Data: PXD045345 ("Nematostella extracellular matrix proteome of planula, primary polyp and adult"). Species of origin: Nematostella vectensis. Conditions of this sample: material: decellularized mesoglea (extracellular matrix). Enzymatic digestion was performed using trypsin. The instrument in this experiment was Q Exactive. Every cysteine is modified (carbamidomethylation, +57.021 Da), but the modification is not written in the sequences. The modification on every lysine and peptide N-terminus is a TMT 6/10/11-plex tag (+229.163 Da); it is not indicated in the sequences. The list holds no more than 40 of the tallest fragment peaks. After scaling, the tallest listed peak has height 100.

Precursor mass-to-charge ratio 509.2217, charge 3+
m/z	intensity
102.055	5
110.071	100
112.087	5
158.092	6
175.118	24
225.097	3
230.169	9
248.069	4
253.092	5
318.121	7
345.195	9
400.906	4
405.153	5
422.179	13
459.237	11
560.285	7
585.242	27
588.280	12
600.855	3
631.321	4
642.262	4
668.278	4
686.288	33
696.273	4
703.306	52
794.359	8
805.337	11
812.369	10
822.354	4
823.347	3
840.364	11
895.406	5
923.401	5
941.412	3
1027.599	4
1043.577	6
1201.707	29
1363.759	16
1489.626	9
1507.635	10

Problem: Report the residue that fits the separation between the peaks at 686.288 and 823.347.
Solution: The match is histidine (H): gap 137.059, residue mass 137.059.

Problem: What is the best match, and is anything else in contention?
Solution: DNEDHTYSCR (high)

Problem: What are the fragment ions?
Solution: 175.118 -> y1, 422.179 -> y3, 585.242 -> y4, 686.288 -> y5, 823.347 -> y6, 345.195 -> b1, 459.237 -> b2, 588.280 -> b3, 703.306 -> b4, 840.364 -> b5, 941.412 -> b6, 158.092 -> y1-NH3, 318.121 -> y2-NH3, 405.153 -> y3-NH3, 668.278 -> y5-H2O, 805.337 -> y6-H2O, 822.354 -> b5-H2O, 923.401 -> b6-H2O, 560.285 -> a3, 812.369 -> a5, 225.097 -> internal DH-CO, 248.069 -> internal SC, 253.092 -> internal DH, 102.055 -> immonium E, 110.071 -> immonium H, 112.087 -> immonium R-NH3, 230.169 -> cleaved tag

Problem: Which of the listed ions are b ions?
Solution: b1, b2, b3, b4, b5 and b6.